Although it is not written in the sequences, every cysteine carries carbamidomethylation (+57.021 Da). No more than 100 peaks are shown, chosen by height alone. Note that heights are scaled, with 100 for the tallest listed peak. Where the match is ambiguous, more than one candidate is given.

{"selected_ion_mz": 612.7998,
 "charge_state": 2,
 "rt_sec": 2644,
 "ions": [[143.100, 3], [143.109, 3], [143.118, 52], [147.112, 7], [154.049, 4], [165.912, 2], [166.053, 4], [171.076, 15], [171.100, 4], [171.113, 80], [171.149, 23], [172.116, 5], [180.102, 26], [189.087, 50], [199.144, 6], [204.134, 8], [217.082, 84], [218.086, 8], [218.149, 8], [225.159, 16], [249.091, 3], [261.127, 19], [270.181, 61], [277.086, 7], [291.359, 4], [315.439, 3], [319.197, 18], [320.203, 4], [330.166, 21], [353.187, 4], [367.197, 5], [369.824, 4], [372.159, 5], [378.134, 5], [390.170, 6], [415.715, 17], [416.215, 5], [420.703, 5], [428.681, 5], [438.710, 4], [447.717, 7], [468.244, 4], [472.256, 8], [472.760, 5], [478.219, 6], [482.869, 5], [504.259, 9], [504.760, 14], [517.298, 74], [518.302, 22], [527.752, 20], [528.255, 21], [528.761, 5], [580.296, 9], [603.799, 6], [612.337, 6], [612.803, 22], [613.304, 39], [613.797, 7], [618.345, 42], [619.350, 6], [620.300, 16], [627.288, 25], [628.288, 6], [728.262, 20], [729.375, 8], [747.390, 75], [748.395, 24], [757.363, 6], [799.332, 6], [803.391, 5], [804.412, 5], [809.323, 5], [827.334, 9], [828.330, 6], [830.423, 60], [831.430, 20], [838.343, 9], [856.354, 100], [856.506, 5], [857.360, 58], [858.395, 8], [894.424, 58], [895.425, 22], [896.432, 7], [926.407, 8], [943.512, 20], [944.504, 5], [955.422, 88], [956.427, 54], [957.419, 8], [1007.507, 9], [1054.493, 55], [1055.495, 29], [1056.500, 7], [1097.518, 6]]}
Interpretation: AVVVGGDHTYGK with a sodium ion in place of a proton (+21.982 Da) (unlocalised) [fairly confident, 90%]
Protein: Tail-specific protease (B9G79_13740, A0A1Z3NAS6); Measured neutral mass: 1223.585 Da
Peak assignments: 143.118 [a2]; 147.112 [y1]; 171.113 [b2]; 172.116 [b2 13C]; 204.134 [y2]; 270.181 [b3]; 367.197 [y3]; 420.703 [b9-H2O++]; 428.681 [y8++]; 468.244 [y4]; 478.219 [y9++]; 527.752 [y10++]; 528.255 [y10++ 13C]; 528.761 [y10++ 13C2]; 603.799 [precursor-H2O++]; 612.803 [precursor++]; 620.300 [b7]; 757.363 [b8]; 799.332 [y7]; 838.343 [y8-H2O]; 856.354 [y8]; 857.360 [y8 13C]; 955.422 [y9]; 956.427 [y9 13C]; 1054.493 [y10]; 1055.495 [y10 13C]; 1056.500 [y10 13C2]

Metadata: Conditions of this sample: organism: Bdellovibrio bacteriovorus; material: cells; extract: whole cell extract; method: Q Exactive, HCD, 120 min gradient. Enzyme: trypsin. How were the ions fragmented? By HCD.